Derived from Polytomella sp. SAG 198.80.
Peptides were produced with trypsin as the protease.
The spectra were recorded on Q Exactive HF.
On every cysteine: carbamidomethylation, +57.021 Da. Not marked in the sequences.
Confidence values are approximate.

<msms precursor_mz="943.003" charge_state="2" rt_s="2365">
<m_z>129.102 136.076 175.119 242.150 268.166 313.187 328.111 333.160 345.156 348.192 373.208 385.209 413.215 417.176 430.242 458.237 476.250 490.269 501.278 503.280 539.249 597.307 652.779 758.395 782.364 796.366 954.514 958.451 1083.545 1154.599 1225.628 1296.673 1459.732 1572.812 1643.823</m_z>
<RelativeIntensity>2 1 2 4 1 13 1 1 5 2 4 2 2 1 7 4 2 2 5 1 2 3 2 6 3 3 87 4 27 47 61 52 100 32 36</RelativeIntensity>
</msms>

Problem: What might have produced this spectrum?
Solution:
1) IQAIYAAAEPVAWAPASR - 0.99

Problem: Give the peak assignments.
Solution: 136.076 -> immonium Y, 175.119 -> y1, 242.150 -> b2, 268.166 -> PVA internal, 313.187 -> b3, 348.192 -> AIY internal, 413.215 -> y4-NH3, 430.242 -> y4, 476.250 -> QAIY internal, 501.278 -> y5, 758.395 -> y7, 954.514 -> y9, 1083.545 -> y10, 1154.599 -> y11, 1225.628 -> y12, 1296.673 -> y13, 1459.732 -> y14, 1572.812 -> y15

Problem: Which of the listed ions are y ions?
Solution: y1, y4, y5, y7, y9, y10, y11, y12, y13, y14 and y15.

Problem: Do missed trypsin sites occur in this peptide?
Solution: Missed sites: 0.

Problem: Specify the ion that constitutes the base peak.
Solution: The peak at m/z 1459.732 is y14: the last 14 residues (YAAAEPVAWAPASR), charge 1+.

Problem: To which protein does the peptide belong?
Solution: Bms1-type G domain-containing protein (PPAR00522_LOCUS6546, A0A7S0UVB9, Polytomella parva), residues 363 to 380.